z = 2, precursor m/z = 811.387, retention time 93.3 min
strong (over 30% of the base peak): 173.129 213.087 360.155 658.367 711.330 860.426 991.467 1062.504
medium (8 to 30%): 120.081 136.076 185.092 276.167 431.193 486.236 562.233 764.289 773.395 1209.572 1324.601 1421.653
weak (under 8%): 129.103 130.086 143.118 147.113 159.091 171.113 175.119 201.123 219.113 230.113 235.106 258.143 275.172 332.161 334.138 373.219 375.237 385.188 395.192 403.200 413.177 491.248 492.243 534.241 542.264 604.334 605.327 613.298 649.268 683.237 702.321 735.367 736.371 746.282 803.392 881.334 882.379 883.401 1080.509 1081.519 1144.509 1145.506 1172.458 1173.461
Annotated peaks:
* 175.12 = y(1)
* 276.17 = y(2)
* 375.24 = y(3)
* 658.37 = y(5)
* 773.40 = y(6)
* 860.43 = y(7)
* 991.47 = y(8)
* 1062.50 = y(9)
* 1209.57 = y(10)
* 1324.60 = y(11)
* 1421.65 = y(12)
* 711.33 = y(12)++
* 201.12 = b(2)
* 702.32 = y(12)-H2O++
* 395.19 = b(4)-H2O
* 542.26 = b(5)-H2O
* 613.30 = b(6)-H2O
* 173.13 = a(2)
* 185.09 = internal-PD-CO
* 213.09 = internal-PD
* 219.11 = internal-FA
* 334.14 = internal-DFA
* 360.16 = internal-PDF
* 431.19 = internal-PDFA
* 562.23 = internal-PDFAM
* 649.27 = internal-PDFAMS
* 120.08 = immonium F
* 159.09 = immonium W
Interpretation: SLPDFAMSDPWVTR (99%)
Formula: C73H108N18O22S; Matched intensity: 78%; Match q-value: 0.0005; Residues whose order the peaks leave open: S1-L2, P10-W11
Likely co-fragmented peptide: TPHDEWDYAGINFM(ox)MLSEQK [z=3] - y(1) 147.11, y(2) 275.17, y(4) 491.25, y(5) 604.33, y(6) 735.37, b(10) 1172.46

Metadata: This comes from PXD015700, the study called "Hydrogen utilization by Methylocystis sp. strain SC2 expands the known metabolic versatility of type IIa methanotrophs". Material from Methylocystis hydrogenophila was analysed. Cell pellets lysed by sonication in 2% sodium deoxycholate with TCEP at 95 °C, alkylated with iodoacetamide, digested with LysC and trypsin, SDC removed with TFA, C18 desalted; label-free LC-MS/MS on Q Exactive. The sample: strain: SC2; material: cells. Enzyme used for proteolysis: trypsin. The data come from Q Exactive.